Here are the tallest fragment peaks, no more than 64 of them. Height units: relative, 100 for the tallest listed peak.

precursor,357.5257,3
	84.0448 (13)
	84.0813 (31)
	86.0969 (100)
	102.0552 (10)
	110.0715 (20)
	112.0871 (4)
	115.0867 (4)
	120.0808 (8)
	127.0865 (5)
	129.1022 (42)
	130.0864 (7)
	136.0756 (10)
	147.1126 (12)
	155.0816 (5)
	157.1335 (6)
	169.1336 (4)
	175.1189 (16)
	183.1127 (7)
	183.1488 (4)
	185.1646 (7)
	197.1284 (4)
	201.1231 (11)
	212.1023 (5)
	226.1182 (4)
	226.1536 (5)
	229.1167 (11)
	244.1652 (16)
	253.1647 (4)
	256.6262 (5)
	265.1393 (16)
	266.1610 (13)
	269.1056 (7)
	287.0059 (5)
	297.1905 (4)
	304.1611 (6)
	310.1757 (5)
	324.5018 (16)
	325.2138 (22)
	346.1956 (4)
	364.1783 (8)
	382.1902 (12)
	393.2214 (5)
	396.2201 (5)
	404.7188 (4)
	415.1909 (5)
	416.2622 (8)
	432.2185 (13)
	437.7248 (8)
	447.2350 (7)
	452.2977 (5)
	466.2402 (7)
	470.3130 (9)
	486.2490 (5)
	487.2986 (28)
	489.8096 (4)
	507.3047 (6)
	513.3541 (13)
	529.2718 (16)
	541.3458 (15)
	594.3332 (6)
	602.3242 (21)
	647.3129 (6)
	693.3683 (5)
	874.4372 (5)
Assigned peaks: 310.1757 y2 +KY; 447.2350 y3 +H; 647.3129 y5 +AE; 874.4372 y8 +GGL; 437.7248 y8^2; 486.2490 y9^2 +P; 324.5018 y9^3; 197.1284 b2 +VP; 169.1336 a2; 226.1536 a3; 212.1023 int. PGG; 466.2402 int. AEHK; 84.0448 E-H2O immonium; 84.0813 K-NH3 immonium; 86.0969 L/I immonium; 102.0552 E immonium; 110.0715 H immonium; 136.0756 Y immonium
Possible sequences: {"VPGGLAEHKY": "65%"}

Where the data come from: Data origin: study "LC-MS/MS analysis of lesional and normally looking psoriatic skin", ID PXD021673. The sample was prepared from Homo sapiens. Sample details: material: healthy skin; clinical group: healthy volunteer. Peptides were generated by digestion with trypsin. Fragmentation was carried out by HCD, with Q Exactive as the instrument.